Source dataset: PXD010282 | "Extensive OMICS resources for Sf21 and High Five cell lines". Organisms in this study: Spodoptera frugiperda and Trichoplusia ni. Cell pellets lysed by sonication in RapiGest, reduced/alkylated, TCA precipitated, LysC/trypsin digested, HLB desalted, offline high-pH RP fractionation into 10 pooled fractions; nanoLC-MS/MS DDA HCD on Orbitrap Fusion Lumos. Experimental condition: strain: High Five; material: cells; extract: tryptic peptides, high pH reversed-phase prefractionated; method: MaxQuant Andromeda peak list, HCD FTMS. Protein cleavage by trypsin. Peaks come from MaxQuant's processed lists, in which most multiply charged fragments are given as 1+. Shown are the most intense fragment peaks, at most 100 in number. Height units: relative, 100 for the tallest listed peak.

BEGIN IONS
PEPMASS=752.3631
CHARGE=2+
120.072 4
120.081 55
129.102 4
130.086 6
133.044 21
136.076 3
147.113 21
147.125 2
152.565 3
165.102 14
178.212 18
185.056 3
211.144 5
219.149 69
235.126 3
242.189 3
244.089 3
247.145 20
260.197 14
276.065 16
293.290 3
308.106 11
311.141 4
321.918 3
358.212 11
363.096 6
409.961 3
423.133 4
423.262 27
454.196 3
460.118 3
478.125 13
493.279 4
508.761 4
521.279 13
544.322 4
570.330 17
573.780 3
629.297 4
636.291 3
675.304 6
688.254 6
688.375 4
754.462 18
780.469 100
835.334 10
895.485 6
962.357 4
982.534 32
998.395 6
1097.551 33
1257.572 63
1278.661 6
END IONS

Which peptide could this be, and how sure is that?
1. VFC(cam)DSDPLFYIK [99%]

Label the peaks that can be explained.
147.113 is y1, 260.197 is y2, 423.262 is y3, 570.330 is y4, 780.469 is y6, 895.485 is y7, 982.534 is y8, 1097.551 is y9, 1257.572 is y10, 629.297 is y10²⁺, 247.145 is b2, 129.102 is y1-H2O, 130.086 is y1-NH3, 242.189 is y2-H2O, 219.149 is a2, 211.144 is internal PL, 276.065 is internal C(cam)D, 308.106 is internal FC(cam), 311.141 is internal FY, 358.212 is internal PLF, 363.096 is internal C(cam)DS, 423.133 is internal FC(cam)D, 478.125 is internal C(cam)DSD, 521.279 is internal PLFY, 120.081 is immonium F, 133.044 is immonium C(cam), 136.076 is immonium Y

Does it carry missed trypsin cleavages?
Missed cleavages: none.

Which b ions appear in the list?
b2.

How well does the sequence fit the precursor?
m/z calculated: 752.3631. Resulting error: +0.1 ppm.

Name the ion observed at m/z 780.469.
The peak at m/z 780.469 is y6: the last 6 residues (PLFYIK), charge 1+.